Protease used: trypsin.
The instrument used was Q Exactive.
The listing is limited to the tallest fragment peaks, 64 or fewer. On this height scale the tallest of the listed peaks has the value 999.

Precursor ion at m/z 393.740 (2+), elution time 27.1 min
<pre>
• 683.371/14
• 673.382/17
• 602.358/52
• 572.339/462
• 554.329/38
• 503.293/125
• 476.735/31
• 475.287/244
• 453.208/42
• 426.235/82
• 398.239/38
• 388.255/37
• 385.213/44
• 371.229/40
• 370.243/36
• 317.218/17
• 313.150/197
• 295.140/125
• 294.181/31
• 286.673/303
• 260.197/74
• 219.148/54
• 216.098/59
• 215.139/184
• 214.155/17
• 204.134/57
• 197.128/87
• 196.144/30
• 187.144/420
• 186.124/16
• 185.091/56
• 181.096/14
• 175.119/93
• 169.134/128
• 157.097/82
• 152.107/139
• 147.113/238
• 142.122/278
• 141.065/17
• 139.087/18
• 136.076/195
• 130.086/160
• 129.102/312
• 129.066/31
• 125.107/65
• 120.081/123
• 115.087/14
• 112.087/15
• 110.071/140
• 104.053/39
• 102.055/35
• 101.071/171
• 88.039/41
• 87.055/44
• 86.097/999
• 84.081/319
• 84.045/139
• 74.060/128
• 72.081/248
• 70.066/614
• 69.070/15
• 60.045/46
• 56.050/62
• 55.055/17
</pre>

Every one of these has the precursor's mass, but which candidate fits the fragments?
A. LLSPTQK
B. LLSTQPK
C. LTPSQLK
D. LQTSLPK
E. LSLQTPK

Which one? C, LTPSQLK.

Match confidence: 0.90
Alternative assignments: ITPSQIK (0.05); LTPSQIK (0.05)
Annotation (first sequence):
y1	147.113
y2	260.197
y3	388.255
y4	475.287
y5	572.339
y5++	286.673
y6	673.382
b2	215.139
y1-H2O	129.102
y1-NH3	130.086
y3-H2O	370.243
y3-NH3	371.229
y5-H2O	554.329
b2-H2O	197.128
b3-H2O	294.181
a2	187.144
internal PS-CO	157.097
internal PS	185.091
internal SQ	216.098
internal PSQ-H2O	295.140
internal PSQ	313.150
internal PSQL	426.235
imm. S	60.045
imm. P	70.066
imm. T	74.060
imm. Q-NH3	84.045
imm. K-NH3	84.081
imm. L/I	86.097
imm. Q	101.071